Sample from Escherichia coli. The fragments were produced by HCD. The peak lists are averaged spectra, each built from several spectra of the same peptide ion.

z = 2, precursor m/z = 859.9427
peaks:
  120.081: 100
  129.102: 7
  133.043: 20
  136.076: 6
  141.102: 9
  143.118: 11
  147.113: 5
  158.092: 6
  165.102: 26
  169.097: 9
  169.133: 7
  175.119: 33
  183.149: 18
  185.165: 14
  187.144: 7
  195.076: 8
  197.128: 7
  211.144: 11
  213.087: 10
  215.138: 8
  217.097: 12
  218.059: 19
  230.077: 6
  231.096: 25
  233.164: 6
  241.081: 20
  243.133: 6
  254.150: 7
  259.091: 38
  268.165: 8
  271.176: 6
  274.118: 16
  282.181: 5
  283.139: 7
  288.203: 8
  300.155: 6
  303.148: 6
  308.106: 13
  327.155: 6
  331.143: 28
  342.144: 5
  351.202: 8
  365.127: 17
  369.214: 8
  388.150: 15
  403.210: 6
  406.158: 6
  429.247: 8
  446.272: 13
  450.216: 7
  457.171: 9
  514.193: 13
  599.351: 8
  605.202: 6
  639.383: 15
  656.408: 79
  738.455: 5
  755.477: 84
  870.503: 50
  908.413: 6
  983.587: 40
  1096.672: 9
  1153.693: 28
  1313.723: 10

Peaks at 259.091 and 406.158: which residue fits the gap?
Subtraction gives 147.067, which matches the residue mass of phenylalanine (F) (147.068).

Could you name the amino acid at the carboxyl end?
Arginine (R)

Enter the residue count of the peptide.
Its length is 15 residues.

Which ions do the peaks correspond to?
175.119 [y1], 288.203 [y2], 446.272 [y4], 656.408 [y6], 755.477 [y7], 870.503 [y8], 983.587 [y9], 1096.672 [y10], 1153.693 [y11], 1313.723 [y12], 259.091 [b2], 406.158 [b3], 158.092 [y1-NH3], 271.176 [y2-NH3], 429.247 [y4-NH3], 639.383 [y6-NH3], 738.455 [y7-NH3], 241.081 [b2-H2O], 388.150 [b3-H2O], 605.202 [b5-H2O], 231.096 [a2], 169.133 [int. VP-CO], 183.149 [int. PI-CO], 187.144 [int. TL-CO], 197.128 [int. VP], 211.144 [int. PI], 215.138 [int. TL], 218.059 [int. C(+57.02)G], 268.165 [int. PIG], 308.106 [int. FC(+57.02)], 331.143 [int. C(+57.02)GL], 365.127 [int. FC(+57.02)G], 369.214 [int. PIGT], 120.081 [immonium F], 133.043 [immonium C(cam)]

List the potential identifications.
EEFC(+57.02)GLIDVPIGTLR
Match confidence: 0.99

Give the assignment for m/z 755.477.
Peak at m/z 755.477, assigned y7: the last 7 residues (VPIGTLR), charge 1+.

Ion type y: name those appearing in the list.
y1, y2, y4, y6, y7, y8, y9, y10, y11 and y12.

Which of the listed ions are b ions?
b2 and b3.